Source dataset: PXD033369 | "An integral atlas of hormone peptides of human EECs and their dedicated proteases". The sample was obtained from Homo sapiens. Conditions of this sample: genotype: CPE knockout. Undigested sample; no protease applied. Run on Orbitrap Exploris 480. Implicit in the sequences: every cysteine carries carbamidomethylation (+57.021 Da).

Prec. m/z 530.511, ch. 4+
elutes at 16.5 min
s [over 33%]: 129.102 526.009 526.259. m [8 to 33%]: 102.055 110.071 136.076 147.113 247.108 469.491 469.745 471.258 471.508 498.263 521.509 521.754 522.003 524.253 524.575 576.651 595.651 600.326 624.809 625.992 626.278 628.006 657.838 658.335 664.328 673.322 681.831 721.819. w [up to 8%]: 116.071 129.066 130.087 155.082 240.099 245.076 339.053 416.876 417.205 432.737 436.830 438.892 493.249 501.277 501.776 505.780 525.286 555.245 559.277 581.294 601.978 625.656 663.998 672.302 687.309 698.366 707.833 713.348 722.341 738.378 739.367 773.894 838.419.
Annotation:
- a1+, 102.055
- b2+, 245.076
- y10+++, 416.876
- y16++++, 469.491
- y16++++ 13C, 469.745
- y8++, 501.277
- y8++ 13C, 501.776
- prec-H2O++++, 526.009
- prec-NH3++++, 526.259
- b5-H2O+, 555.245
- y14+++, 559.277
- y9++, 581.294
- y15+++, 601.978
- y10++, 624.809
- y16+++, 625.656
- y16+++ 13C, 625.992
- b6-H2O+, 626.278
- y17+++, 663.998
- y17+++ 13C, 664.328
- b12-NH3++, 672.302
- y11-NH3++, 673.322
- y11++, 681.831
- y12++, 738.378
- b7-H2O+, 739.367
- y13++, 773.894
- y14++, 838.419
Top hit: EDAKEALNSCNKREIEGR (prob. 99%)
Modifications: only the fixed ones
Chemical formula: C84H143N29O33S
Explained intensity: 50%
Backbone bonds with an ion: 10 of 17
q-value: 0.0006
Source protein: Nucleolin (NCL, P19338)
Residues: 534-551
Organism: Homo sapiens
Observed mass: 2118.015 Da